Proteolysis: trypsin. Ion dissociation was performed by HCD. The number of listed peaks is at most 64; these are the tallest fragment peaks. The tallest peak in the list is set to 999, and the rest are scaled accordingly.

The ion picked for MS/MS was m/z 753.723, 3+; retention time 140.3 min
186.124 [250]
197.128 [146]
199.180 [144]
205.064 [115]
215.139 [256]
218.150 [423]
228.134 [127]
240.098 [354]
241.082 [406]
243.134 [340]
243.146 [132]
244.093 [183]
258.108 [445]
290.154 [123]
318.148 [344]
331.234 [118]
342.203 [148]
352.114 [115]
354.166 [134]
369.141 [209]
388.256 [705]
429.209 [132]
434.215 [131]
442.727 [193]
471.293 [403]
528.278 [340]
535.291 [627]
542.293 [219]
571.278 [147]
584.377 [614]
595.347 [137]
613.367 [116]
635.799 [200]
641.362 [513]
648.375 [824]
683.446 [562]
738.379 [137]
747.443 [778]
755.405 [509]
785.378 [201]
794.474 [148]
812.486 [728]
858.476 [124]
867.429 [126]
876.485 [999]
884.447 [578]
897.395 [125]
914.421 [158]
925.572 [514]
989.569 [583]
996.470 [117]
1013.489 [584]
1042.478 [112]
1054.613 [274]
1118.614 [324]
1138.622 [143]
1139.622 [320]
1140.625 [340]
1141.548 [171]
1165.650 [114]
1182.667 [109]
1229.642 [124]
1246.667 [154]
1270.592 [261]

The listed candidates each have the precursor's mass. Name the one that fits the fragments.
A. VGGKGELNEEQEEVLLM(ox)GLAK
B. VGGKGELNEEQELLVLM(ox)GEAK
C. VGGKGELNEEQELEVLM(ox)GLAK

C
Totals of matched b and y ions: 18 for A, 15 for B and 20 for C.

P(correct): 0.99
Peak assignments:
  218.150 y2
  331.234 y3
  388.256 y4
  535.291 y5
  648.375 y6
  747.443 y7
  876.485 y8
  989.569 y9
  1118.614 y10
  1246.667 y11
  528.278 b6
  641.362 b7
  755.405 b8
  884.447 b9
  442.727 b9^2+
  1013.489 b10
  1141.548 b11
  571.278 b11^2+
  1270.592 b12
  635.799 b12^2+
  471.293 y5-CH4SO
  584.377 y6-CH4SO
  683.446 y7-CH4SO
  812.486 y8-CH4SO
  858.476 y8-H2O
  925.572 y9-CH4SO
  1054.613 y10-CH4SO
  1182.667 y11-CH4SO
  1229.642 y11-NH3
  738.379 b8-NH3
  867.429 b9-NH3
  434.215 b9-NH3^2+
  996.470 b10-NH3
  186.124 a3
  613.367 a7
  205.064 int(M(ox)G)
  215.139 int(EL-CO)
  228.134 int(LN)
  240.098 int(EQ-H2O)
  243.134 int(EL)
  243.146 int(GGK)
  244.093 int(NE)
  258.108 int(EQ)
  318.148 int(LM(ox)G)
  342.203 int(LEV)